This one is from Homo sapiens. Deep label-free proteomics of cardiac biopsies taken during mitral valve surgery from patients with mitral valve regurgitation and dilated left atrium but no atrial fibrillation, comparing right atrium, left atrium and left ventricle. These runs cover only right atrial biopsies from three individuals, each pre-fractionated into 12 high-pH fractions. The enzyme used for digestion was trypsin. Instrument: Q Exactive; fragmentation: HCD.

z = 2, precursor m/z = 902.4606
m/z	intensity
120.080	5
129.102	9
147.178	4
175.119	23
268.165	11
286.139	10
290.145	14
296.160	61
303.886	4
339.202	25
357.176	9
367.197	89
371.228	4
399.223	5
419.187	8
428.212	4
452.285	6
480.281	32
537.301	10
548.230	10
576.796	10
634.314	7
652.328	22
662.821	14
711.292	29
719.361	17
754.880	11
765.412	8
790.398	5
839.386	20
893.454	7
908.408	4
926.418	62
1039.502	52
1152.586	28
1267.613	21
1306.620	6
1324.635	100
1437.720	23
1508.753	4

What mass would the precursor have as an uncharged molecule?
Multiplying (m/z − 1.00728) by 2 gives a neutral mass of 1802.907 Da.

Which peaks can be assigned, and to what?
ion	m/z
y1	175.119
a3	268.165
int. LGD	286.139
y2	290.145
b3	296.160
a4	339.202
int. ALGD	357.176
b4	367.197
int. LGDI	399.223
y3	419.187
a5	452.285
b5	480.281
b6	537.301
y4	548.230
y9^2	576.796
y10^2	634.314
b7	652.328
y11^2	662.821
y5	711.292
y12^2	719.361
y13^2	754.880
b8	765.412
y14^2	790.398
y6	839.386
p-H2O^2	893.454
y7-H2O	908.408
y7	926.418
y8	1039.502
y9	1152.586
y10	1267.613
y11-H2O	1306.620
y11	1324.635
y12	1437.720
y13	1508.753

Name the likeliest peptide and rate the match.
(pyro)-QLAALGDILSKYEEDR (99%)

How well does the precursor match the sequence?
The computed m/z is 902.4598; the error is therefore +0.9 ppm.